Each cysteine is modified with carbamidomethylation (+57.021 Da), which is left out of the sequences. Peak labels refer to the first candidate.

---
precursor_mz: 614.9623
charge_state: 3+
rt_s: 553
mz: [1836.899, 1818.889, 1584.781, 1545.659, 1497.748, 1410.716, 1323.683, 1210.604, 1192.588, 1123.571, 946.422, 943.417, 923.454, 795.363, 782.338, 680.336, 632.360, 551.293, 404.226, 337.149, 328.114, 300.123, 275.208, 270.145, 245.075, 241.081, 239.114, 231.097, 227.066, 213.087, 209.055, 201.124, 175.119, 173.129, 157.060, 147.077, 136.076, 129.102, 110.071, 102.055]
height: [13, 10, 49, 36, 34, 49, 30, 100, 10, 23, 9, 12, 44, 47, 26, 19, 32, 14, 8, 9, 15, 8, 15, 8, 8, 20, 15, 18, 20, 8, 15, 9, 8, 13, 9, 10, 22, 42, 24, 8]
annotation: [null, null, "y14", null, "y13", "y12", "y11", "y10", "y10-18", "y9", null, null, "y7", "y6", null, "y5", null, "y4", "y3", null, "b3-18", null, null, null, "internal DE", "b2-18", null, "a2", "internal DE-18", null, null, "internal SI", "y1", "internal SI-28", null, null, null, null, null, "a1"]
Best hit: EESSSISSLKDEFTQR
Certainty: 0.99
Modifications: none | Molecular formula: C76H123N21O32 | Calculated mass: 1841.8643 Da | Precursor mass error: +0.4 ppm | Backbone bonds with an ion: 12 of 15 | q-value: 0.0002 | Order not fixed by the main ion series: S8-L9, T14-Q15

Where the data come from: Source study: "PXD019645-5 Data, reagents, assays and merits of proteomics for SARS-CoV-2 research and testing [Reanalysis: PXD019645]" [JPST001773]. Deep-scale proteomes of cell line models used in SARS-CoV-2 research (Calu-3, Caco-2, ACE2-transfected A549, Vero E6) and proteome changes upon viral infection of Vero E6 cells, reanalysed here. Protein cleavage by trypsin. Data acquired on Orbitrap Fusion Lumos.